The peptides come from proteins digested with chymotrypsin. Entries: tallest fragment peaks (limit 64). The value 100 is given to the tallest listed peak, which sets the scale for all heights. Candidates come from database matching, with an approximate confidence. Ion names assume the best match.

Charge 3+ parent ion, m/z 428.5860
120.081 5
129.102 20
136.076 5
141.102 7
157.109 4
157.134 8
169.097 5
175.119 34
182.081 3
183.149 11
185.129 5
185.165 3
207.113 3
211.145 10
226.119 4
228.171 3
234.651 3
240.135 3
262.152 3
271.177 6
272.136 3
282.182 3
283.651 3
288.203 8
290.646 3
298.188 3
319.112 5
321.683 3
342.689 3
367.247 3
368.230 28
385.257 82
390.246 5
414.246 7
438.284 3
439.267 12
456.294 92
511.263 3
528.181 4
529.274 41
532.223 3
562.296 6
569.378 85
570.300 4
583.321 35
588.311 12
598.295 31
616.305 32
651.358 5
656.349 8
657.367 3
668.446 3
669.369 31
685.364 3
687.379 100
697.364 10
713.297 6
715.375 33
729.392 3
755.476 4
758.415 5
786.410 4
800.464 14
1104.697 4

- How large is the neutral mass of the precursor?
  Using (m/z − 1.00728) × 3, the mass is 1282.736 Da.

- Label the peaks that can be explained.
  175.119,y1
288.203,y2
385.257,y3
456.294,y4
569.378,y5
668.446,y6
755.476,y7
414.246,b3
529.274,b4
616.305,b5
715.375,b6
157.109,y1-H2O
271.177,y2-NH3
367.247,y3-H2O
368.230,y3-NH3
438.284,y4-H2O
439.267,y4-NH3
511.263,b4-H2O
598.295,b5-H2O
697.364,b6-H2O
588.311,a5
687.379,a6
141.102,int. AP-CO
157.134,int. IA-CO
169.097,int. AP
183.149,int. PI-CO
185.129,int. IA
211.145,int. PI
282.182,int. IAP

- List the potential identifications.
  #1 RKEDSVIAPIR, very high, 99%

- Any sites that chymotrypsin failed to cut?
  Count: 0.